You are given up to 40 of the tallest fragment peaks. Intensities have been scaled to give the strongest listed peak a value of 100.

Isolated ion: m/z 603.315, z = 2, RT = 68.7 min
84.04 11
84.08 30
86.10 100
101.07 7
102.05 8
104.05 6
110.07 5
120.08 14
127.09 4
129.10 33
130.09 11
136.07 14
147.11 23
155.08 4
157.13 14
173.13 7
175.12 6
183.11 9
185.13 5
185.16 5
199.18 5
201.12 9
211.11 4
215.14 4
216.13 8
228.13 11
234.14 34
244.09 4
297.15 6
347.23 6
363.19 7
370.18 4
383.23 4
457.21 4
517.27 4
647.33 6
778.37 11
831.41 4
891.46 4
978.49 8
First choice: LNSLMNAVTDK 0.99
PTMs: none; Elemental formula: C50H88N14O18S; Calculated mass: 1204.6122 Da; Cleavages seen: 6 of 10; Protein: WD repeat-containing protein 18 (WDR18, A0A671U2A9); Neutral mass: 1204.615 Da
Marked peaks: y1 147.11; y3 363.19; y6 647.33; y7 778.37; y8 891.46; y9 978.49; b2 228.13; y1-H2O 129.10; y1-NH3 130.09; b2-NH3 211.11; b3-H2O 297.15; internal-SL-CO 173.13; internal-SL-H2O 183.11; internal-SL 201.12; imm. K-NH3 84.08; imm. L/I 86.10; imm. M 104.05

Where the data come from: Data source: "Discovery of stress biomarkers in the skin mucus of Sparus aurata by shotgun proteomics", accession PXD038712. Sample source (organism): Sparus aurata. Recorded for this sample: material: skin mucus; treatment: hypoxia. Cleaved with trypsin. Acquired on Q Exactive.